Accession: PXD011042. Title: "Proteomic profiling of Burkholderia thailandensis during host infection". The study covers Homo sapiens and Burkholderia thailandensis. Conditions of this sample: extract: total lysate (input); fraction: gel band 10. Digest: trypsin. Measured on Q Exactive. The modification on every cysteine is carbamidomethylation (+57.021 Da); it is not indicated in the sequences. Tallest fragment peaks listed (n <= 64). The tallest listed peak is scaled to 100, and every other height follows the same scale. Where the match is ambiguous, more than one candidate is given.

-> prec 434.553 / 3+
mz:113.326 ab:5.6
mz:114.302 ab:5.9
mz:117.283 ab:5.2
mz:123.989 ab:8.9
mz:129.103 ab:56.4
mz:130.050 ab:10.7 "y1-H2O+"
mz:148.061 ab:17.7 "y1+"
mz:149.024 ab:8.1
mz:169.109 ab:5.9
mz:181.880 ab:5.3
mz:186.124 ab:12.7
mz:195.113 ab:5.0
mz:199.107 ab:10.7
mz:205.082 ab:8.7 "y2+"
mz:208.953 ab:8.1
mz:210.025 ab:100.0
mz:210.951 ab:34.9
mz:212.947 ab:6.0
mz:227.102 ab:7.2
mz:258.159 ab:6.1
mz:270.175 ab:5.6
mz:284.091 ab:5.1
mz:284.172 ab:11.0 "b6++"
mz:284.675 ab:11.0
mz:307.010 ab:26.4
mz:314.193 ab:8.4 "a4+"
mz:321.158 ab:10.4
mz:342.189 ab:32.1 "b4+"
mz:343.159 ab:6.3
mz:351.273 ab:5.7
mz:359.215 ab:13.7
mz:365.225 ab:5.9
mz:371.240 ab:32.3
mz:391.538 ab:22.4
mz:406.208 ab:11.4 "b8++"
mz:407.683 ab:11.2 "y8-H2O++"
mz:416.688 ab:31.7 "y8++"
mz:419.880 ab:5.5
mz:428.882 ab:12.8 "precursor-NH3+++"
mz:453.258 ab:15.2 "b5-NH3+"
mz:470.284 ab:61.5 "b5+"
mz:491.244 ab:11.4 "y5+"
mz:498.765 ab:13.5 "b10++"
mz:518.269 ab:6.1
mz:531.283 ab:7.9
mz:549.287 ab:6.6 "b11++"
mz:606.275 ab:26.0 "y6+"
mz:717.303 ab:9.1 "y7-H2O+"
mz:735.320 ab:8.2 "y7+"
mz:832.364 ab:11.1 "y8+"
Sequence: RGAGKPEDGKTGE [0.99]
Modified residues: none
Chemical formula: C52H88N18O21
Calculated mass: 1300.6371 Da
Matched intensity: 41%
Protein: Small ribosomal subunit protein uS3 (rpsC, Q2SU33)
Protein positions: 254-266
Taxon: Burkholderia thailandensis
Neutral mass: 1300.637 Da
Residues whose order the peaks leave open: R1-G4, G9-K10